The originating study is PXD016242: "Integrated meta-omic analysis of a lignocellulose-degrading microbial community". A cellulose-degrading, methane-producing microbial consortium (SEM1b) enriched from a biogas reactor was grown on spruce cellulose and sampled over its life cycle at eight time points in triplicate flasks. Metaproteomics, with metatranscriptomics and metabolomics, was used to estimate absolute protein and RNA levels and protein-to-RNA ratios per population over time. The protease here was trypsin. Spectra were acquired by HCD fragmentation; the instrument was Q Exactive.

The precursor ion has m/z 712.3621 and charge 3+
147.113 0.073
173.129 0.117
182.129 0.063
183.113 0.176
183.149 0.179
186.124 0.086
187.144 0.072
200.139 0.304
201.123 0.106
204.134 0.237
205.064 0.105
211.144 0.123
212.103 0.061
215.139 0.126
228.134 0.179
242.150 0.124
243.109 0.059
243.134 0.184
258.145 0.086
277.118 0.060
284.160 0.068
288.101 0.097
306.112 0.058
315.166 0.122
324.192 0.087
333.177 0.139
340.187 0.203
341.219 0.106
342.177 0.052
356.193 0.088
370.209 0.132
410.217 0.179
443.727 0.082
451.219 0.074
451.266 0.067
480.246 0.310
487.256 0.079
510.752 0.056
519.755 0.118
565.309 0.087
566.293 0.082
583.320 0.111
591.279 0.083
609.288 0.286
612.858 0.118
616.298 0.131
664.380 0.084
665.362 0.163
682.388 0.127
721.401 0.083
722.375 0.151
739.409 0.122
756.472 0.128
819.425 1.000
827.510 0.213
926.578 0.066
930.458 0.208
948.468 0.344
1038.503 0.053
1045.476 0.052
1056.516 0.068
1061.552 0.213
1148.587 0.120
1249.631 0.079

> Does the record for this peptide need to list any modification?
Yes, the peptide bears oxidation on M8.

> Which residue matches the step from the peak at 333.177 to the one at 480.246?
That is a gap of 147.069, so it matches phenylalanine (F) (residue mass 147.068).

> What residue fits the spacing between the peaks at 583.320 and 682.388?
For a gap of 99.068, the match is valine (V), with residue mass 99.068.

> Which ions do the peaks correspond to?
{"147.113": "y1", "204.134": "y2", "333.177": "y3", "480.246": "y4", "609.288": "y5", "722.375": "y6", "819.425": "y7", "410.217": "y7(2+)", "948.468": "y8", "1061.552": "y9", "1148.587": "y10", "1249.631": "y11", "228.134": "b2", "341.219": "b3", "583.320": "b5", "682.388": "b6", "739.409": "b7", "186.124": "y2-H2O", "315.166": "y3-H2O", "591.279": "y5-H2O", "930.458": "y8-H2O", "324.192": "b3-NH3", "451.266": "b4-H2O", "565.309": "b5-H2O", "566.293": "b5-NH3", "664.380": "b6-H2O", "665.362": "b6-NH3", "721.401": "b7-H2O", "1056.516": "b10-H2O", "200.139": "a2", "173.129": "internal-SI-CO", "183.113": "internal-SI-H2O", "183.149": "internal-PI-CO", "201.123": "internal-SI", "205.064": "internal-GM[+15.9949]", "211.144": "internal-PI", "215.139": "internal-IE-CO", "242.150": "internal-LQ", "243.109": "internal-QN", "243.134": "internal-IE", "277.118": "internal-EF", "288.101": "internal-GM[+15.9949]T-H2O", "306.112": "internal-GM[+15.9949]T", "340.187": "internal-IEP", "342.177": "internal-QNV", "356.193": "internal-LQN", "487.256": "internal-PIEF", "616.298": "internal-PIEFE"}

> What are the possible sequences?
QVLQNVGM[+15.9949]TSIEPIEFEGK
Chance of being right: 0.99

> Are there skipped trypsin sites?
No missed sites.

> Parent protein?
Saccharopine dehydrogenase (Cst_c17970, L7VPQ1, Thermoclostridium stercorarium), residues 261 to 279.

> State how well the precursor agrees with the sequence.
Error in ppm: +1.3 (calculated m/z 712.3612).

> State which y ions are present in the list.
y1, y2, y3, y4, y5, y6, y7, y8, y9, y10 and y11.